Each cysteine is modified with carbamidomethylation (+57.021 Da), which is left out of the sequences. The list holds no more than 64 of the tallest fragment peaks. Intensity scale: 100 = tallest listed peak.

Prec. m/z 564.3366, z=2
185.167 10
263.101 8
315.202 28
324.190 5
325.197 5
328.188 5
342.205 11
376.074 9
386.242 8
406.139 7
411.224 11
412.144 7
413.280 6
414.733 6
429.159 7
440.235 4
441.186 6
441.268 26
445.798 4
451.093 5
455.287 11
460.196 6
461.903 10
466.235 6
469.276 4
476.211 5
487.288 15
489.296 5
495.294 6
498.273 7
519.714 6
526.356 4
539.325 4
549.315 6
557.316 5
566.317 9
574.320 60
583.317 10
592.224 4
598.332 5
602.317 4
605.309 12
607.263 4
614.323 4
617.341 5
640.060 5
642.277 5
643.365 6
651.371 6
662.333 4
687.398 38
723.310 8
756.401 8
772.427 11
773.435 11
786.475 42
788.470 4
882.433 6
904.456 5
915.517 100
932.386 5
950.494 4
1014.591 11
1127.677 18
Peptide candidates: {"LVEVLSTAPAK": 0.99}
Elemental formula: C51H90N12O16 | Monoisotopic mass: 1126.6598 Da | Error: -1.0 ppm | Cleavages seen: 8 of 10 | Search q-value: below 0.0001 | Observed mass: 1126.659 Da | Order taken from the database: P9-K11
Matched peaks:
* 185.167 = a2
* 315.202 = y3
* 324.190 = b3-H2O
* 328.188 = internal VEV
* 342.205 = b3
* 386.242 = y4
* 413.280 = a4
* 441.268 = b4
* 469.276 = y5-H2O
* 487.288 = y5
* 574.320 = y6
* 687.398 = y7
* 786.475 = y8
* 915.517 = y9
* 1014.591 = y10
* 1127.677 = precursor

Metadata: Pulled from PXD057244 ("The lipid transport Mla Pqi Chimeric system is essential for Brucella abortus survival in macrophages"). Source organism: Brucella abortus. Conditions of this sample: material: cell lysate; extract: Strep-tag affinity pull-down of MpcA (MagStrep XT beads). The proteins had been digested by trypsin. Tandem mass spectra were obtained on timsTOF Pro.